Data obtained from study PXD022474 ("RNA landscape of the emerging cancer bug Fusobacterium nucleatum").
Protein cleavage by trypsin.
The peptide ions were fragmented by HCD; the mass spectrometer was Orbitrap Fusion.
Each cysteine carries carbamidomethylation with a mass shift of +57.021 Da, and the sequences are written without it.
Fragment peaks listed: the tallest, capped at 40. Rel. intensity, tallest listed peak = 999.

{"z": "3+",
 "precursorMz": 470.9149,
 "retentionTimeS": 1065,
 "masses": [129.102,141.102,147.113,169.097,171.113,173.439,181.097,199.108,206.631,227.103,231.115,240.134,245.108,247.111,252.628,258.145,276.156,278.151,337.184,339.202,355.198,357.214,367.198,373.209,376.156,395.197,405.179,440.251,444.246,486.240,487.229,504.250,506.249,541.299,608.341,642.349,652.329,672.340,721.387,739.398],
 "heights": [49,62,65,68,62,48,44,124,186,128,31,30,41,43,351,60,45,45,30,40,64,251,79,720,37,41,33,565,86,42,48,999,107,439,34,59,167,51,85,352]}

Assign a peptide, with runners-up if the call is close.
* KEVM[Oxidation]PAPTPAPEK	firm

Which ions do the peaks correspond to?
129.102 y1-H2O | 141.102 int(PA-CO) | 147.113 y1 | 169.097 int(PA) | 171.113 int(PT-CO) | 181.097 int(PT-H2O) | 199.108 int(PT) | 227.103 int(PE) | 240.134 b2-H2O | 247.111 int(VM[Oxidation]) | 252.628 b4²⁺ | 258.145 b2 | 276.156 y2 | 339.202 b3-H2O | 355.198 y3-H2O | 357.214 b3 | 367.198 int(PAPT) | 373.209 y3 | 376.156 int(EVM[Oxidation]) | 440.251 b4-CH4SO | 444.246 y4 | 486.240 b4-H2O | 504.250 b4 | 541.299 y5 | 608.341 b6-CH4SO | 642.349 y6 | 672.340 b6 | 721.387 y7-H2O | 739.398 y7

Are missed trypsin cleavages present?
The number of missed sites is 1: after K1.

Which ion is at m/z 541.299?
m/z 541.299 is assigned as y5, that is, the last 5 residues (PAPEK), charge 1+.

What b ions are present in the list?
b2, b3, b4 and b6.